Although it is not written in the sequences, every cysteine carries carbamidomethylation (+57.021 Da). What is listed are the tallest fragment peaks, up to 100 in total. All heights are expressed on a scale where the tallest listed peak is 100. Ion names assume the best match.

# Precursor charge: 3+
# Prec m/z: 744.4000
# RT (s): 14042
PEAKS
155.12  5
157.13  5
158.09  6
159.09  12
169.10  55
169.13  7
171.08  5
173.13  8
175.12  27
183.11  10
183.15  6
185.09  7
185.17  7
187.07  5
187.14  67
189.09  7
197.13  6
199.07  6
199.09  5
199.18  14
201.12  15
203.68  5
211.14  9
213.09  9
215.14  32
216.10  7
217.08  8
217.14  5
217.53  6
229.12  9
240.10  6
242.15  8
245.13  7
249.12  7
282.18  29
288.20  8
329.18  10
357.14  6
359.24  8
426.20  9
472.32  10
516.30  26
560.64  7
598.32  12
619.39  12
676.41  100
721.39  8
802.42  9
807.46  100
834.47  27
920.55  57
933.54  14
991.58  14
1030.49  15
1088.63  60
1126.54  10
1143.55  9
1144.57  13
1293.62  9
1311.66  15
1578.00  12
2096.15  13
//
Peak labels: 175.12 y1; 359.24 y3; 472.32 y4; 619.39 y5; 676.41 y6; 807.46 y7; 920.55 y8; 991.58 y9; 1088.63 y10; 215.14 b2; 1030.49 b10; 1143.55 b11; 1311.66 b13; 158.09 y1-NH3; 834.47 y16-H2O^2+; 197.13 b2-H2O; 1126.54 b11-NH3; 1293.62 b13-H2O; 187.14 a2; 169.10 int(PA); 173.13 int(SL-CO); 183.11 int(SL-H2O); 183.15 int(LP-CO); 185.09 int(PD-CO); 189.09 int(DT-CO); 199.07 int(DT-H2O); 201.12 int(SL); 211.14 int(LP); 213.09 int(PD); 217.08 int(DT); 217.14 int(IM-CO); 229.12 int(LD); 245.13 int(IM); 282.18 int(LPA); 357.14 int(PDGS)
Interpretation: TLDDTKPDGSLPAIMGFILAR
Conf.: secure
PTMs: none
Elemental formula: C99H163N25O31S
Mass error: +5.1 ppm
Matched intensity: 76%
Bonds covered: 11 of 20
From protein: Amine oxidase [flavin-containing] A (MAOA, P21397)
Organism: Homo sapiens
Neutral mass: 2230.178 Da
Order not fixed by the main ion series: T1-L2, D3-S10, L19-A20

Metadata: Sample from Homo sapiens. Note that fragmentation was by HCD.